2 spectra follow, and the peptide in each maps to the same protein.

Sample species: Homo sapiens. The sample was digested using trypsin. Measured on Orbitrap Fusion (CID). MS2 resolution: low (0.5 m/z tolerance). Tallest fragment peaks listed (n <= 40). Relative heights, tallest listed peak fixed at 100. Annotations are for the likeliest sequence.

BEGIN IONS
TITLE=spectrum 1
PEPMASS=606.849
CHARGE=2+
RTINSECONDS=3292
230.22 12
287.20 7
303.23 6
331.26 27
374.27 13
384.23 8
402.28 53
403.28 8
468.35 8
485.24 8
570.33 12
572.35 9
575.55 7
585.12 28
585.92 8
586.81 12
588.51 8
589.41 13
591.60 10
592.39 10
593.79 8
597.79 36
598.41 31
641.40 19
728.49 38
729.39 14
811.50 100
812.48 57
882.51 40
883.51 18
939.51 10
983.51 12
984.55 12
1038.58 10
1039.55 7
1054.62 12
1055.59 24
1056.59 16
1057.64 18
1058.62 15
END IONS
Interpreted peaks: 485.24 [y4] | 572.35 [y5 +S] | 811.50 [y8 +PAA] | 882.51 [y9 +A] | 331.26 [b1 +(tmt)-T] | 402.28 [b2 +A] | 570.33 [b4 +PA] | 641.40 [b5 +A] | 728.49 [b6 +S] | 939.51 [b8 +PN] | 1038.58 [b9 +V] | 468.35 [y4-NH3] | 384.23 [b2-H2O] | 303.23 [a1] | 374.27 [a2] | 597.79 [precursor-H2O++] | 403.28 [b2 13C] | 729.39 [b6 13C] | 812.48 [y8 13C] | 883.51 [y9 13C] | 1039.55 [b9 13C]
Assignment: (tmt)-TAPAASPNVR (99%)

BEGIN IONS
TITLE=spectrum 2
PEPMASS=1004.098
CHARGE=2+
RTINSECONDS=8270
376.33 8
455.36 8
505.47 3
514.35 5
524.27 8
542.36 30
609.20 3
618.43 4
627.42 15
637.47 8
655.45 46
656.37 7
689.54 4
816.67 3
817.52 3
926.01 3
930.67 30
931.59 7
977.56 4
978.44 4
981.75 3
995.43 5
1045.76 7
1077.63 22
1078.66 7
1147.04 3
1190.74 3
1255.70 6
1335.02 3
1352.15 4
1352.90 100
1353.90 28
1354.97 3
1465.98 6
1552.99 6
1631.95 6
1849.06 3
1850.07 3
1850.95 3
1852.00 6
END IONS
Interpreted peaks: 376.33 [y1 +K(tmt)] | 505.47 [y2 +E] | 618.43 [y3 +L] | 689.54 [y4 +A] | 817.52 [y5 +Q] | 930.67 [y6 +L] | 1045.76 [y7 +D] | 1255.70 [y9 +PL] | 1352.90 [y10 +P] | 1465.98 [y11 +L] | 1552.99 [y12 +S] | 455.36 [b3 +(tmt)-PGA] | 542.36 [b4 +S] | 655.45 [b5 +L] | 1077.63 [b9] | 1190.74 [b10 +L] | 1631.95 [b14] | 524.27 [b4-H2O] | 637.47 [b5-H2O] | 514.35 [a4] | 627.42 [a5] | 656.37 [b5 13C] | 931.59 [y6 13C] | 1078.66 [b9 13C] | 1353.90 [y10 13C]
Assignment: (tmt)-PGASLPPLDLQALEK(tmt) (99%)

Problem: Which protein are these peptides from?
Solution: Pyruvate carboxylase, mitochondrial (PC, P11498).

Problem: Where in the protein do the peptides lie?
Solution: TAPAASPNVR (21-30), PGASLPPLDLQALEK (978-992).

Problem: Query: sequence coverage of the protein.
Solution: 2% coverage, from 25 of 1178 residues.